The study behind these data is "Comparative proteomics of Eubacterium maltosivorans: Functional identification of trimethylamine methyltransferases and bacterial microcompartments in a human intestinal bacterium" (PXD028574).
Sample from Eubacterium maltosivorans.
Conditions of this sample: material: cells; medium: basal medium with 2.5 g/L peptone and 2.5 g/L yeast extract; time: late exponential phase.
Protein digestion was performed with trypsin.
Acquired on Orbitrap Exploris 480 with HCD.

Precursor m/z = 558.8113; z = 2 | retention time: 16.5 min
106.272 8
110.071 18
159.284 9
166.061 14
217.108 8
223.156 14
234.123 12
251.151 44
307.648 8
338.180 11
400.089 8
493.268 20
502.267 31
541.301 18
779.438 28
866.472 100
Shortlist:
1) LHSGILSYAR [90%]
Error: -0.6 ppm
Cleavages seen: 3 of 9
From protein: Serine--tRNA ligase (CPZ25_006540, A0A4P9C692)
Residues: 177-186
Species: Eubacterium maltosivorans
Precursor neutral mass: 1115.608 Da
Order not shown by the fragments: G4-R10
Peak identities:
- y8, 866.472
- b2, 251.151
- y9^2, 502.267
- y7, 779.438
- y9-18^2, 493.268
- immonium H, 110.071
- a2, 223.156
- b3, 338.180